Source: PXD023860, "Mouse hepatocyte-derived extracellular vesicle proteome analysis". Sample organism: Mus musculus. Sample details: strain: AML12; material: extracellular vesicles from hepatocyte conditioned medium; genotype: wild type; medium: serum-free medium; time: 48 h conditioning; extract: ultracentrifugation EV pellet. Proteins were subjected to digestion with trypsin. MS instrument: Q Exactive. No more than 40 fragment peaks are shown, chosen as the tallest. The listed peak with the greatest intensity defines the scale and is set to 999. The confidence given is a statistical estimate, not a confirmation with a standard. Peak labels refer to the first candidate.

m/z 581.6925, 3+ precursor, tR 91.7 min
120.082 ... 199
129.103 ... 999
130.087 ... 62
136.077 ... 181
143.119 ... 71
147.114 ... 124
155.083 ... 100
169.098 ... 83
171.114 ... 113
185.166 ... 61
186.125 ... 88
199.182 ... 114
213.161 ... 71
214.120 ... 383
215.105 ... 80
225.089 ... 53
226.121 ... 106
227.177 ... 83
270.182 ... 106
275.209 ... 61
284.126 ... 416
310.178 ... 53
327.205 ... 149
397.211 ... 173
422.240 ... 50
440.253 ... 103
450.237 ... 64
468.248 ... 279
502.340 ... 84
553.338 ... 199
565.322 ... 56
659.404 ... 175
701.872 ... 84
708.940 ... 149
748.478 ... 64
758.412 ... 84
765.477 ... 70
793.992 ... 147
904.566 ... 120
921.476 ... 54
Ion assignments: 129.103 is a1 | 214.120 is b2 | 120.082 is F immonium | 659.404 is y12(2+) | 708.940 is y13(2+) | 327.205 is b3 | 793.992 is y15(2+) | 147.114 is y1 | 904.566 is y8 | 171.114 is internal GL | 270.182 is internal GLV | 440.253 is b9-17(2+) | 186.125 is a2 | 502.340 is y4 | 215.105 is internal VD | 143.119 is internal GL-28 | 213.161 is internal LV | 765.477 is y14(2+) | 748.478 is y6 | 130.087 is y1-17 | 275.209 is y2 | 185.166 is internal LV-28
Call: [+57.0215]-VGLVAVDKGVFVLNKK
Estimated probability: 85%
Also possible: n/a
PTMs: carbamidomethylation on the N-terminus | Molecular formula: C81H139N21O21 | Calculated monoisotopic mass: 1742.0454 Da | Matched intensity: 61% | Backbone bonds with an ion: 9 of 15 | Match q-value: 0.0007 | Neutral mass: 1742.056 Da